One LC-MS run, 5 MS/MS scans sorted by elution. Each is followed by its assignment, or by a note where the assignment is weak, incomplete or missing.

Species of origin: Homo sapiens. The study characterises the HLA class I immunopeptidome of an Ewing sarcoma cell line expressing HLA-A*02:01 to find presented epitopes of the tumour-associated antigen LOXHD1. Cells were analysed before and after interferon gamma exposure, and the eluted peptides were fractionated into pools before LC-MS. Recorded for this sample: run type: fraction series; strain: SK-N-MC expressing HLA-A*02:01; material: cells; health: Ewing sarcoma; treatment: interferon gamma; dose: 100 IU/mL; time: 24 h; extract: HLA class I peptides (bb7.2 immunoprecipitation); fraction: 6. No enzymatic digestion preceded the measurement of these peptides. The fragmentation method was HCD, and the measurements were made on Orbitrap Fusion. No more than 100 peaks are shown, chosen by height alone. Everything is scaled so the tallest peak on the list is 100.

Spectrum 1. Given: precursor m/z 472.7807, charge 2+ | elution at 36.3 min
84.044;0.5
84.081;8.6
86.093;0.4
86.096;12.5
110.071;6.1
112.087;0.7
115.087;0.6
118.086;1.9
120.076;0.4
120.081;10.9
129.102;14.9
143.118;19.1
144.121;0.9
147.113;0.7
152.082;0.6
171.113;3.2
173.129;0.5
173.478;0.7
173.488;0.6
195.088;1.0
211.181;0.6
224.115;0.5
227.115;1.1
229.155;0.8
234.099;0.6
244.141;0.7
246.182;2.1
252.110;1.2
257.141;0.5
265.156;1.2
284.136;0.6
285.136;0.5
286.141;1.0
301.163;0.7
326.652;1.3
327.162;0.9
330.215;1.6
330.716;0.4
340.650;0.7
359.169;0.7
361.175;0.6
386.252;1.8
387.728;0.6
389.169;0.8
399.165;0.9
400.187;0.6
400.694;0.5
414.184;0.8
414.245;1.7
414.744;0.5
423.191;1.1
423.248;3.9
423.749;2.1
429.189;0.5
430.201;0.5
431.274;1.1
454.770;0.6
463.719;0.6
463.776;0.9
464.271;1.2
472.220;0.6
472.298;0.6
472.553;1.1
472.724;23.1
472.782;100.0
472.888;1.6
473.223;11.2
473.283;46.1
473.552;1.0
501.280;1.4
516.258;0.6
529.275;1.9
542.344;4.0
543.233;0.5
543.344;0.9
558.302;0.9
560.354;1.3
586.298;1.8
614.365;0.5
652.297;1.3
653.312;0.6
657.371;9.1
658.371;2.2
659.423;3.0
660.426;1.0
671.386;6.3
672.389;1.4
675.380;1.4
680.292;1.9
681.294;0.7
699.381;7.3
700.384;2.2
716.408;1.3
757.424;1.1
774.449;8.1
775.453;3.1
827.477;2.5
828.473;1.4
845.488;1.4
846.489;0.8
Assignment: GLDSRGLKV 99%
Chemical formula: C40H73N13O13
Share of listed intensity explained: 65%
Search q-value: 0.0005
Organism: Homo sapiens
Annotated peaks:
| m/z | ion |
|---|---|
| 84.081 | imm K-NH3 |
| 86.096 | imm L/I |
| 112.087 | imm R-NH3 |
| 118.086 | y1+ |
| 143.118 | a2+ |
| 144.121 | a2+ isotope |
| 171.113 | b2+ |
| 229.155 | y2-NH3+ |
| 246.182 | y2+ |
| 285.136 | b6-NH3++ |
| 286.141 | b3+ |
| 301.163 | internal SRG |
| 330.215 | y6++ |
| 330.716 | y6++ isotope |
| 359.169 | internal DSR |
| 387.728 | y7++ |
| 414.245 | b8++ |
| 414.744 | b8++ isotope |
| 463.776 | prec-H2O++ |
| 464.271 | prec-NH3++ |
| 472.782 | prec++ |
| 473.283 | prec++ isotope |
| 501.280 | a5+ |
| 529.275 | b5+ |
| 558.302 | a6+ |
| 586.298 | b6+ |
| 659.423 | y6+ |
| 660.426 | y6+ isotope |
| 671.386 | a7+ |
| 672.389 | a7+ isotope |
| 699.381 | b7+ |
| 700.384 | b7+ isotope |
| 757.424 | y7-NH3+ |
| 774.449 | y7+ |
| 775.453 | y7+ isotope |
| 827.477 | b8+ |
| 828.473 | b8+ isotope |
Probably mixed in: SGFHGGHFV/2 at m/z 472.72, with y2+ 265.156, b4+ 429.189, y5+ 516.258, b6+ 543.233, b7+ 680.292

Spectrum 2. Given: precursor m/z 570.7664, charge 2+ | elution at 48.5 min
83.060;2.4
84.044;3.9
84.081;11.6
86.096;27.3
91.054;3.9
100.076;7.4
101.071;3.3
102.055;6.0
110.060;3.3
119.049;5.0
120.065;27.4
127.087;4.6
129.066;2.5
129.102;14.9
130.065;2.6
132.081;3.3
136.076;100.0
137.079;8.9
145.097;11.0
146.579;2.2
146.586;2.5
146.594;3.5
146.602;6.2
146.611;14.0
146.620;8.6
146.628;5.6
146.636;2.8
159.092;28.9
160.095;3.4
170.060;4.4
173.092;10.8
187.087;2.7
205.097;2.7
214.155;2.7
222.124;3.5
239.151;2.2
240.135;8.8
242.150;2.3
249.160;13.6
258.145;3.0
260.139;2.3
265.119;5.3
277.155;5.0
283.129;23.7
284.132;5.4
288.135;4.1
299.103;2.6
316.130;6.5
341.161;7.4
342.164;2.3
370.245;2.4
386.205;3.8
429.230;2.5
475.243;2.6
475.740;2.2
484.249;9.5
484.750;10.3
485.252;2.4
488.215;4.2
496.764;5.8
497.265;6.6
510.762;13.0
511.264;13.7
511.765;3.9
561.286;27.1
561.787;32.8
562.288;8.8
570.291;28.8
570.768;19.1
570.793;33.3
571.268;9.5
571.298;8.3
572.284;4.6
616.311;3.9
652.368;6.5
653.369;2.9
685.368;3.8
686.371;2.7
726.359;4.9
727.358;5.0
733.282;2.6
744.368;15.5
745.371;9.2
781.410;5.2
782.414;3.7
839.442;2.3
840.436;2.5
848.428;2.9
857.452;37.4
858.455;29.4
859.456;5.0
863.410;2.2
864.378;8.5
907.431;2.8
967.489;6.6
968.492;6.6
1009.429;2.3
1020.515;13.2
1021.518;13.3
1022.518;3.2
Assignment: YLCDEQKEL 30%; something unlisted 70%
Annotated peaks:
| m/z | ion |
|---|---|
| 84.044 | imm E-H2O |
| 84.081 | imm K-NH3 |
| 86.096 | imm L/I |
| 101.071 | imm Q |
| 102.055 | imm E |
| 136.076 | imm Y |
| 137.079 | imm Y isotope |
| 249.160 | a2+ |
| 277.155 | b2+ |
| 386.205 | internal EQK |
| 570.768 | prec++ |
| 571.268 | prec++ isotope |
| 864.378 | y7+ |
| 1009.429 | b8+ |
Probably mixed in: ATWEKQIYT/2 at m/z 570.29, with y1+ 120.065, b2+ 173.092, y2+ 283.129, b4+ 488.215, b5+ 616.311, y5+ 652.368, b6+ 744.368, y6+ 781.410, b7+ 857.452, y7+ 967.489, b8+ 1020.515

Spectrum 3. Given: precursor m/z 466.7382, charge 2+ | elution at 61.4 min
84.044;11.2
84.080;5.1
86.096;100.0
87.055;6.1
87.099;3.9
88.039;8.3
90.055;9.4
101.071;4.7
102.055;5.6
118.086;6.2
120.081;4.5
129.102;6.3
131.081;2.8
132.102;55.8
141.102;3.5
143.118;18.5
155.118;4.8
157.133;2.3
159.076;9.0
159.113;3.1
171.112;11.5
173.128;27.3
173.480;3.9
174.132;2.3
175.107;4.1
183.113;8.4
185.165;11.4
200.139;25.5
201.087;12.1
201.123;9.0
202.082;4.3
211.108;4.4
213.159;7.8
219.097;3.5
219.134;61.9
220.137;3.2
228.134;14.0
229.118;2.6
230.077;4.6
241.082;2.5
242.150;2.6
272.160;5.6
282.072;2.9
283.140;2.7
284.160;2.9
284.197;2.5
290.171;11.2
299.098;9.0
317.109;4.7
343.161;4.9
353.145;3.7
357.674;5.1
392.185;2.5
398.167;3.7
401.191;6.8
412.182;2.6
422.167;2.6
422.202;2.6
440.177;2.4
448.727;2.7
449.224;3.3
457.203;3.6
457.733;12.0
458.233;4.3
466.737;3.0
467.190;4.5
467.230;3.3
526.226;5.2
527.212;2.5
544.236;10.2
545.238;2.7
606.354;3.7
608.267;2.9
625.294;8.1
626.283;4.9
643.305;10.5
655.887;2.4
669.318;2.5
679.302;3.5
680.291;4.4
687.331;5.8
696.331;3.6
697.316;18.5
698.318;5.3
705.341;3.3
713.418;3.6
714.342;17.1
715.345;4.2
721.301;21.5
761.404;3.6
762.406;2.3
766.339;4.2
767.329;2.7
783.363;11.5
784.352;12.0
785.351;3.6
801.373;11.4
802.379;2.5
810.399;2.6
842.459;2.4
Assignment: NLDNSVASI 99%
Chemical formula: C38H65N11O16
Share of listed intensity explained: 67%
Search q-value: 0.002
Organism: Homo sapiens
Annotated peaks:
| m/z | ion |
|---|---|
| 86.096 | imm L/I |
| 87.055 | a1+ |
| 87.099 | imm L/I isotope |
| 88.039 | imm D |
| 131.081 | internal AS-CO |
| 132.102 | y1+ |
| 143.118 | internal VA-CO |
| 159.076 | internal AS |
| 171.112 | internal VA |
| 200.139 | a2+ |
| 201.123 | y2-H2O+ |
| 202.082 | internal NS |
| 211.108 | b2-NH3+ |
| 219.134 | y2+ |
| 220.137 | y2+ isotope |
| 228.134 | b2+ |
| 229.118 | internal LD |
| 230.077 | internal DN |
| 272.160 | y3-H2O+ |
| 290.171 | y3+ |
| 299.098 | internal DNS-H2O |
| 317.109 | internal DNS |
| 343.161 | b3+ |
| 440.177 | b4-NH3+ |
| 457.203 | b4+ |
| 457.733 | prec-H2O++ |
| 458.233 | prec-H2O++ isotope |
| 466.737 | prec++ |
| 526.226 | b5-H2O+ |
| 527.212 | b5-NH3+ |
| 544.236 | b5+ |
| 545.238 | b5+ isotope |
| 625.294 | b6-H2O+ |
| 626.283 | b6-NH3+ |
| 643.305 | b6+ |
| 687.331 | y7-H2O+ |
| 696.331 | b7-H2O+ |
| 697.316 | b7-NH3+ |
| 698.318 | b7-NH3+ isotope |
| 705.341 | y7+ |
| 714.342 | b7+ |
| 715.345 | b7+ isotope |
| 783.363 | b8-H2O+ |
| 784.352 | b8-NH3+ |
| 785.351 | b8-NH3+ isotope |
| 801.373 | b8+ |
| 802.379 | b8+ isotope |

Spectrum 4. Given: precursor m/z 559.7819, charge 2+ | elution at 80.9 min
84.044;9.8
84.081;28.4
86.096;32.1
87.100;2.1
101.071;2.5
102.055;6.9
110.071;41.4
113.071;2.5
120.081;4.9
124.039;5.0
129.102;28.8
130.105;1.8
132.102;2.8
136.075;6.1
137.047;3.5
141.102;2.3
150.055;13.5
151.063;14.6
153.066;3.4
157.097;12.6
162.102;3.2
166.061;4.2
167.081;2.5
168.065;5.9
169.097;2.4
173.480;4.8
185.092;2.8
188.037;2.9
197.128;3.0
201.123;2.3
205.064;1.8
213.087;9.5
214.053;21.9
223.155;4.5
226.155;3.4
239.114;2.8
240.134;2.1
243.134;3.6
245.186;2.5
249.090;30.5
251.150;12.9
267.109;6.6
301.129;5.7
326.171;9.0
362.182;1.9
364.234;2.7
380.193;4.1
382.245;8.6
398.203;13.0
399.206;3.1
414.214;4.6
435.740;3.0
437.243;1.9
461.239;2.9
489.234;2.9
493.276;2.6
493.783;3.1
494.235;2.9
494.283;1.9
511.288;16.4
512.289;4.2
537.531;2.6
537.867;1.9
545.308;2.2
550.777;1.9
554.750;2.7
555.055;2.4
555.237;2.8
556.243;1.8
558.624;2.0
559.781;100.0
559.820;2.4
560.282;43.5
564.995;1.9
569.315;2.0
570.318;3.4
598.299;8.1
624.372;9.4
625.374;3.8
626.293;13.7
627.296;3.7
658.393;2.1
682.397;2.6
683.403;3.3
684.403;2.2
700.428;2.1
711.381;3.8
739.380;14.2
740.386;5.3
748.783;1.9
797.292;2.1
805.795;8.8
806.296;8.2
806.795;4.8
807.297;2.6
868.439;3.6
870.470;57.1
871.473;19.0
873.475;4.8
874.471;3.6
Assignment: TM(ox)PDLYHLL 99%
Chemical formula: C51H79N11O15S
Share of listed intensity explained: 51%
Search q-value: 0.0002
Organism: Homo sapiens
Annotated peaks:
| m/z | ion |
|---|---|
| 86.096 | imm L/I |
| 87.100 | imm L/I isotope |
| 110.071 | imm H |
| 132.102 | y1+ |
| 136.075 | imm Y |
| 185.092 | b2-CH4SO+ |
| 245.186 | y2+ |
| 249.090 | b2+ |
| 326.171 | internal PDL |
| 364.234 | y3-H2O+ |
| 382.245 | y3+ |
| 414.214 | internal LYH |
| 435.740 | y7++ |
| 489.234 | internal PDLY |
| 494.235 | b8++ |
| 545.308 | y4+ |
| 550.777 | prec-H2O++ |
| 559.781 | prec++ |
| 560.282 | prec++ isotope |
| 626.293 | internal PDLYH |
| 627.296 | internal PDLYH isotope |
| 658.393 | y5+ |
| 739.380 | internal PDLYHL |
| 740.386 | internal PDLYHL isotope |
| 870.470 | y7+ |
| 871.473 | y7+ isotope |

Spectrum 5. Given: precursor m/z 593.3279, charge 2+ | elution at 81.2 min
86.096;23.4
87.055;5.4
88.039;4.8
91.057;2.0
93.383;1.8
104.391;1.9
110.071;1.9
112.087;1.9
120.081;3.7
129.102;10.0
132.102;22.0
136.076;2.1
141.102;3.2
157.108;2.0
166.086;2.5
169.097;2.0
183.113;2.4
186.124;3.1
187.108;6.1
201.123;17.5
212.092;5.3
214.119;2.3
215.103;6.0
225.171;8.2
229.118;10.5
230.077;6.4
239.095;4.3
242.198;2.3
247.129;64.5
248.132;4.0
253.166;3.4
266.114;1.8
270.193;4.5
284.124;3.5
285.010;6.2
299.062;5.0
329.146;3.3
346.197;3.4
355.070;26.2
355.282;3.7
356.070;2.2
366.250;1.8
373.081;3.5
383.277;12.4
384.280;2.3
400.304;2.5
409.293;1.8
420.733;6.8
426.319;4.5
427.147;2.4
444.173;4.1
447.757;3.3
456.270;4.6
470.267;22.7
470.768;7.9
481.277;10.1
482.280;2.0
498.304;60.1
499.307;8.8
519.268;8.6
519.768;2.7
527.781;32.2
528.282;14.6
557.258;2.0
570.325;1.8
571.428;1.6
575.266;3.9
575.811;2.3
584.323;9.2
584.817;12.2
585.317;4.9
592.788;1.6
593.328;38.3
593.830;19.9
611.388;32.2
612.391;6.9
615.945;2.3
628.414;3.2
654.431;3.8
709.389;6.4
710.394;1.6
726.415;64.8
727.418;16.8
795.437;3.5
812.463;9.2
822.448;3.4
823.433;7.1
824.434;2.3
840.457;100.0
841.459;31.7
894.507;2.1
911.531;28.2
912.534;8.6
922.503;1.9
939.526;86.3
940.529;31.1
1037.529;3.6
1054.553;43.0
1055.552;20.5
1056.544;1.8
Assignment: RILDIDNVDL 99%
Chemical formula: C51H88N14O18
Share of listed intensity explained: 86%
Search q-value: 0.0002
Organism: Homo sapiens
Annotated peaks:
| m/z | ion |
|---|---|
| 86.096 | imm L/I |
| 87.055 | imm N |
| 88.039 | imm D |
| 112.087 | imm R-NH3 |
| 132.102 | y1+ |
| 186.124 | internal NV-CO |
| 187.108 | internal VD-CO |
| 214.119 | internal NV |
| 215.103 | internal VD |
| 229.118 | y2-H2O+ |
| 230.077 | internal DN |
| 242.198 | a2+ |
| 247.129 | y2+ |
| 248.132 | y2+ isotope |
| 253.166 | b2-NH3+ |
| 270.193 | b2+ |
| 329.146 | internal DNV |
| 346.197 | y3+ |
| 355.282 | a3+ |
| 366.250 | b3-NH3+ |
| 383.277 | b3+ |
| 384.280 | b3+ isotope |
| 420.733 | b7++ |
| 444.173 | internal DNVD |
| 470.267 | b8++ |
| 470.768 | b8++ isotope |
| 481.277 | b4-NH3+ |
| 482.280 | b4-NH3+ isotope |
| 498.304 | b4+ |
| 499.307 | b4+ isotope |
| 519.268 | b9-NH3++ |
| 519.768 | b9-NH3++ isotope |
| 527.781 | b9++ |
| 528.282 | b9++ isotope |
| 557.258 | y5-H2O+ |
| 575.266 | y5+ |
| 584.323 | prec-H2O++ |
| 584.817 | prec-NH3++ |
| 585.317 | prec-NH3++ isotope |
| 593.328 | prec++ |
| 593.830 | prec++ isotope |
| 611.388 | b5+ |
| 612.391 | b5+ isotope |
| 709.389 | b6-NH3+ |
| 710.394 | b6-NH3+ isotope |
| 726.415 | b6+ |
| 727.418 | b6+ isotope |
| 812.463 | a7+ |
| 822.448 | b7-H2O+ |
| 823.433 | b7-NH3+ |
| 824.434 | b7-NH3+ isotope |
| 840.457 | b7+ |
| 841.459 | b7+ isotope |
| 911.531 | a8+ |
| 912.534 | a8+ isotope |
| 922.503 | b8-NH3+ |
| 939.526 | b8+ |
| 940.529 | b8+ isotope |
| 1037.529 | b9-NH3+ |
| 1054.553 | b9+ |
| 1055.552 | b9+ isotope |